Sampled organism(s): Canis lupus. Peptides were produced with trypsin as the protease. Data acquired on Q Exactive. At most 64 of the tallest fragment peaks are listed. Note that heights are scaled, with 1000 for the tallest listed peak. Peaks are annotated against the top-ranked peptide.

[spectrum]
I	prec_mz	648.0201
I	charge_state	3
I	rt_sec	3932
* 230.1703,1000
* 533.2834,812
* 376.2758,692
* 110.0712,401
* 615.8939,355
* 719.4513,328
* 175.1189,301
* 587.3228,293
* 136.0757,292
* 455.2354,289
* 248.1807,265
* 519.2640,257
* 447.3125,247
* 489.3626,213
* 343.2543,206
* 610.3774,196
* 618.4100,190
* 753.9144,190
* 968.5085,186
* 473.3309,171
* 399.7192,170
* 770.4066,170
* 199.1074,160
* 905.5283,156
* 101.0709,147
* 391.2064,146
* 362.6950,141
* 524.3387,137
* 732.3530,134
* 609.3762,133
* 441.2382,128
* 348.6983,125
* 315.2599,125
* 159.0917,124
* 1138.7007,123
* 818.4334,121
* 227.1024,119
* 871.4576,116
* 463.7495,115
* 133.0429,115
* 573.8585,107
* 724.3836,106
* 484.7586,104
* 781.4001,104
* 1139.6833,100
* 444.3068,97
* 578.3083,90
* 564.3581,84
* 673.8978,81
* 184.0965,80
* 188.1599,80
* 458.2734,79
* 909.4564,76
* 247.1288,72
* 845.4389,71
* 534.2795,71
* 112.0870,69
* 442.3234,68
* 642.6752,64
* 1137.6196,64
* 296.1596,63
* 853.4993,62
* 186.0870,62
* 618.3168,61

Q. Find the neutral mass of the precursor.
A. M = (m/z − 1.00728) × 3 = 1941.038 Da.

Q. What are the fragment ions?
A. 101.0709 is imm(Q), 110.0712 is imm(H), 159.0917 is imm(W), 230.1703 is tag ion, 315.2599 is a1, 343.2543 is b1, 362.6950 is b4 2+, 376.2758 is y1, 391.2064 is b5 2+, 444.3068 is a2, 455.2354 is b6 2+, 489.3626 is y2, 519.2640 is b7 2+, 587.3228 is b3, 719.4513 is y4, 724.3836 is b4, 781.4001 is b5, 905.5283 is y5, 909.4564 is b6

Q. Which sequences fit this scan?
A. (tmt)-LEDHGQQWTELK(tmt) 99%

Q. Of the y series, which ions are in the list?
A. y1, y2, y4 and y5.